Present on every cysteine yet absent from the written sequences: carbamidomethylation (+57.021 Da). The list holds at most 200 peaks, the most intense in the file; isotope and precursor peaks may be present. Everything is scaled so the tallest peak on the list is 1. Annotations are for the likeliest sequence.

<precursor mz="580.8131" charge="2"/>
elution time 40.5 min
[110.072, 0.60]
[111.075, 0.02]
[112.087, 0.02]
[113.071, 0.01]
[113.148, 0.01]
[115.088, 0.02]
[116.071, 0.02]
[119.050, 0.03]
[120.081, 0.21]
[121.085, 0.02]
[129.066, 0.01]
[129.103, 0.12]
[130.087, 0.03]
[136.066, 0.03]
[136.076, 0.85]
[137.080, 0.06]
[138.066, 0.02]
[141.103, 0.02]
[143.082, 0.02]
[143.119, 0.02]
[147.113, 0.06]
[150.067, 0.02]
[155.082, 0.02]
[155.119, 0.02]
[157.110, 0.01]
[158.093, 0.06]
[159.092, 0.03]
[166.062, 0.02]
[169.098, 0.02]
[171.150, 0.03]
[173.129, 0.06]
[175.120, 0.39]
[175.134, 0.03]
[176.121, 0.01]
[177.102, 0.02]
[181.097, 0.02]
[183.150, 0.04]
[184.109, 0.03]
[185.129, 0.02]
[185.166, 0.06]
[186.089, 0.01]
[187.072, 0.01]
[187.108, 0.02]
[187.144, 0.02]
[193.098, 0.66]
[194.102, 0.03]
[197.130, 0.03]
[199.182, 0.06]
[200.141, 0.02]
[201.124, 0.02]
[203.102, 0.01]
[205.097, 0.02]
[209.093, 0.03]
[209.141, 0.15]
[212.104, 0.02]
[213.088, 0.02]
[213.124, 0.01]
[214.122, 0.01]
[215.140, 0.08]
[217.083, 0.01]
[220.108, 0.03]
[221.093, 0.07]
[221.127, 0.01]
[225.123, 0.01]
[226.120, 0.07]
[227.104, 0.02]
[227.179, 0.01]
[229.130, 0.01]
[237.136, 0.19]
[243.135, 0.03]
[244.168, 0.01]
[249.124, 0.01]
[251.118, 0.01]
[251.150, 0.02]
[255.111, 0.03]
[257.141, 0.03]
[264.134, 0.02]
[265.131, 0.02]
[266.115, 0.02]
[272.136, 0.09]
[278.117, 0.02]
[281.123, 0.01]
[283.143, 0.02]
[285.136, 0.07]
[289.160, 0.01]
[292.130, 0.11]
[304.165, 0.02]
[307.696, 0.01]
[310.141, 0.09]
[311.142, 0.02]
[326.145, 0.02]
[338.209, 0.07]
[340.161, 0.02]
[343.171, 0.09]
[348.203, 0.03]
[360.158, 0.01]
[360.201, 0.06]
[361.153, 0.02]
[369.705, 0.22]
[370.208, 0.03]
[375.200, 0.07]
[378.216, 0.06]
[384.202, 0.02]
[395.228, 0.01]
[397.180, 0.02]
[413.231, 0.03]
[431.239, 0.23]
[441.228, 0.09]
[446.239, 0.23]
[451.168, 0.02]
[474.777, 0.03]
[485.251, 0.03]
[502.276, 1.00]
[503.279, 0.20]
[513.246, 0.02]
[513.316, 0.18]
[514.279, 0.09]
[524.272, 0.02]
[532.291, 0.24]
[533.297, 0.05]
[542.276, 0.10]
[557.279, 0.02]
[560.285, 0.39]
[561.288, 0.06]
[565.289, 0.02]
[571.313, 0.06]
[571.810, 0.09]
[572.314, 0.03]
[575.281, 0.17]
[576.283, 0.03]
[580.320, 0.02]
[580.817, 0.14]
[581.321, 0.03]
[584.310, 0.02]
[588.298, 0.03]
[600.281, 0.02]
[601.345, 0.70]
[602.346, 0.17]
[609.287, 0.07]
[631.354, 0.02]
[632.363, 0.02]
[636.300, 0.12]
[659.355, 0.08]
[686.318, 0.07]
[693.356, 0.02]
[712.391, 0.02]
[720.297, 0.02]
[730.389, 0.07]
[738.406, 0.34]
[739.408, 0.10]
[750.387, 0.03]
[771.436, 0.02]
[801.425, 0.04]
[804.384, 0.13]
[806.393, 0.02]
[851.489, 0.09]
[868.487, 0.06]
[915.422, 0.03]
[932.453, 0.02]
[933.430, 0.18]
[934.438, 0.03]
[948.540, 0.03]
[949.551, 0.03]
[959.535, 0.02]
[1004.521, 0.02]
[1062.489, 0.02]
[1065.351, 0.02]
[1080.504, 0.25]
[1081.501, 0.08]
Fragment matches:
175.120,y1 +R
289.160,y2 +N
360.201,y3 +A
431.239,y4 +A
502.276,y5 +A
601.345,y6 +V
738.406,y7 +H
369.705,y7++
851.489,y8 +L
948.540,y9 +P
474.777,y9++
213.088,b2 +(-17.03)-QT
310.141,b3 +P
560.285,b5 +LH
659.355,b6 +V
730.389,b7 +A
801.425,b8 +A
157.110,y1-H2O
158.093,y1-NH3
272.136,y2-NH3
343.171,y3-NH3
413.231,y4-H2O
485.251,y5-NH3
292.130,b3-H2O
542.276,b5-H2O
532.291,a5
571.810,prec-H2O++
580.817,prec++
115.088,internal-AA-CO
143.082,internal-AA
186.089,internal-AN
209.141,internal-HV-CO
214.122,internal-AAA
237.136,internal-HV
251.150,internal-LH
348.203,internal-PLH
110.072,imm(H)
112.087,imm(R-NH3)
111.075,imm(H) iso1
176.121,y1 iso1
311.142,b3 iso1
370.208,y7++ iso1
503.279,y5 iso1
533.297,a5 iso1
561.288,b5 iso1
572.314,prec-H2O++ iso1
581.321,prec++ iso1
602.346,y6 iso1
739.408,y7 iso1
949.551,y9 iso1
Top candidate: (-17.03)-QTPLHVAAANR [near certain]
PTMs: cyclisation to pyroglutamate on the N-terminus
Calculated monoisotopic mass: 1159.6098 Da
Precursor mass error: +1.6 ppm
Protein: Serine/threonine-protein phosphatase 6 regulatory ankyrin repeat subunit C (ANKRD52, Q8NB46)
Protein positions: 108-118
Species: Homo sapiens
Measured neutral mass: 1159.612 Da
Residues whose order the peaks leave open: Q1-T2

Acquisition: The sample comes from Homo sapiens. The fragments were produced by HCD.